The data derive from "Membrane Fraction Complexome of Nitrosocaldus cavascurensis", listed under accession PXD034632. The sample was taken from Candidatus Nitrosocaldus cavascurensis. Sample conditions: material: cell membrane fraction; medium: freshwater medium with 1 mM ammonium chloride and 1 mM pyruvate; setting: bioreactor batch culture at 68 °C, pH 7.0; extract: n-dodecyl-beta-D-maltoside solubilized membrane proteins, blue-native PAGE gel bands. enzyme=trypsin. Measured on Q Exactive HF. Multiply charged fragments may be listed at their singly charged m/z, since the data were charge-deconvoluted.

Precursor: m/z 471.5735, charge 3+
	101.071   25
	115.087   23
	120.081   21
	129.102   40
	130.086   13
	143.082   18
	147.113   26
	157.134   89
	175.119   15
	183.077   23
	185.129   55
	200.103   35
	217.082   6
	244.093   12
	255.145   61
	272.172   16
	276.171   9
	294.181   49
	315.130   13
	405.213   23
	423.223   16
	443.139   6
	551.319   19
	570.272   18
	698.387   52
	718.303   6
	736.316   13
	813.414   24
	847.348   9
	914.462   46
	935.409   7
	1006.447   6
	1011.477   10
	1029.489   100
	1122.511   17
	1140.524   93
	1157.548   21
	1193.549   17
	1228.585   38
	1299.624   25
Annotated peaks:
immonium Q: 101.071
internal AA-28: 115.087
immonium F: 120.081
y1-18: 129.102
y1-17: 130.086
internal AA: 143.082
y1: 147.113
a2: 157.134
b2: 185.129
internal AQ: 200.103
internal DT: 217.082
internal QD: 244.093
y2-18: 276.171
y2: 294.181
internal AQD: 315.130
y3-18: 405.213
y3: 423.223
y4: 551.319
y9-18^2+: 570.272
y5: 698.387
y6: 813.414
y7: 914.462
y8-18: 1011.477
y8: 1029.489
y9-17: 1140.524
y9: 1157.548
y10: 1228.585
y11: 1299.624
ID: LAAQDTDFKEFK
Probability correct: 0.99
Chemical formula: C64H97N15O21
Calculated monoisotopic mass: 1411.6983 Da
Precursor error: +0.2 ppm
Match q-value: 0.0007
Protein match: Putative Surface associated S-layer protein (NCAV_0187, A0A2K5AP30)
Species: Candidatus Nitrosocaldus
Precursor neutral mass: 1411.699 Da
Cleavage: one end was not made by the enzyme